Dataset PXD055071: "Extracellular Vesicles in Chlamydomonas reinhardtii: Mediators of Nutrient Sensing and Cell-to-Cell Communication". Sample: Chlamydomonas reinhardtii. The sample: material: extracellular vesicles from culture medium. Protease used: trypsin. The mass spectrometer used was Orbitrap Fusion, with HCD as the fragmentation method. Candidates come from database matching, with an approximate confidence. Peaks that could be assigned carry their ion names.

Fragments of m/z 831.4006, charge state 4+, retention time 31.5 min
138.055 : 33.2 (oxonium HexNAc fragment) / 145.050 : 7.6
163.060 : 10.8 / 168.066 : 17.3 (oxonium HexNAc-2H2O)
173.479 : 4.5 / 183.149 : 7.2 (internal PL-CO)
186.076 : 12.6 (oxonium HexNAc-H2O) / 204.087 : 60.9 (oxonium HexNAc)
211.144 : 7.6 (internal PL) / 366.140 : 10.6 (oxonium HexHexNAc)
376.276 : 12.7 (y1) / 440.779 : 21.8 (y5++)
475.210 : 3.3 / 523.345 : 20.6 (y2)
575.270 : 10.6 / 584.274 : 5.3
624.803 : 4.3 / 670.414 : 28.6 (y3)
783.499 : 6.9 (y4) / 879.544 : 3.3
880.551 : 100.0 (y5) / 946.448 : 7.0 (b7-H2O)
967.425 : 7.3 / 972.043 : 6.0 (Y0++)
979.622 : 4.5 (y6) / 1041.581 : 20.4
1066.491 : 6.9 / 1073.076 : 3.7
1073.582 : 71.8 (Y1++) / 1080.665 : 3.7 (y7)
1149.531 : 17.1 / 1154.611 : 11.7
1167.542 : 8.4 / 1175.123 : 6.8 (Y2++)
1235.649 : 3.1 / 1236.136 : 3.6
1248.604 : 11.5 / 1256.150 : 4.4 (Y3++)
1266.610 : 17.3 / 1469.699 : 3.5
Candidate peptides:
#1 (tmt)-ANDSM(ox)VTVPLFFK(tmt) with an N-glycan of about 1379 Da, composition not settled, taking the precursor as the M+1 isotope peak | 0.90
Neutral mass: 3321.573 Da